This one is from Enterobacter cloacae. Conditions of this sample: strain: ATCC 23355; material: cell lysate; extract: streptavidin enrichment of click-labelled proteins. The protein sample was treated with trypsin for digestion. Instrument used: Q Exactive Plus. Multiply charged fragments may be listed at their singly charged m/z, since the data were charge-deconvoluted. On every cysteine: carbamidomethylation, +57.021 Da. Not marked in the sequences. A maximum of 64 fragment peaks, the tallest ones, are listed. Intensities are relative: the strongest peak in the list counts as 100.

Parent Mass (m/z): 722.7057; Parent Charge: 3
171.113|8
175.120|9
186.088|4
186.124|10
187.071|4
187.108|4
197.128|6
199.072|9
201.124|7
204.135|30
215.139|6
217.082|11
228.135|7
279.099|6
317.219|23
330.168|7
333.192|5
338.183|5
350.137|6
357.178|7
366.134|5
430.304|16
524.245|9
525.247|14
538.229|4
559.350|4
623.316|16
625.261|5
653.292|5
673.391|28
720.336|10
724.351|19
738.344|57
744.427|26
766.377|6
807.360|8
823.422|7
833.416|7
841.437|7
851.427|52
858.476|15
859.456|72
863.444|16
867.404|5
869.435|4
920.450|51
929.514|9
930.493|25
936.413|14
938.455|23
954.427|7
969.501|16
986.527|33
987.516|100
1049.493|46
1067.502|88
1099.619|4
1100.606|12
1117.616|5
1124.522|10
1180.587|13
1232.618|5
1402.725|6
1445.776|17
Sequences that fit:
  ISHGEVDLSELGANANELLGK: 99%
PTMs: none
Chemical formula: C92H152N26O34
Calculated mass: 2165.0964 Da
Precursor error: -0.5 ppm
Explained intensity: 63%
Backbone bonds with an ion: 17 of 20
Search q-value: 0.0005
Protein match: Glutamine--fructose-6-phosphate aminotransferase [isomerizing] (glmS, A0A330GIN1)
Taxon: Enterobacter cloacae
Precursor neutral mass: 2165.095 Da
Stretches of unproven order: I1-S2, G4-E5, G20-K21
Annotation: 171.113 -> internal-LG; 186.088 -> internal-AN; 186.124 -> y2-18; 187.071 -> internal-GE; 187.108 -> y2-17; 199.072 -> internal-SE-18; 201.124 -> b2; 204.135 -> y2; 217.082 -> internal-SE; 317.219 -> y3; 330.168 -> internal-LSE; 338.183 -> b3; 357.178 -> internal-NEL; 430.304 -> y4; 524.245 -> b5; 525.247 -> b10-18^2; 559.350 -> y5; 623.316 -> b6; 673.391 -> y6; 720.336 -> b7-18; 738.344 -> b7; 744.427 -> y7; 833.416 -> b8-18; 841.437 -> y8-17; 851.427 -> b8; 858.476 -> y8; 920.450 -> b9-18; 929.514 -> y9; 938.455 -> b9; 969.501 -> y10-17; 986.527 -> y10; 1049.493 -> b10-18; 1067.502 -> b10; 1099.619 -> y11; 1180.587 -> b11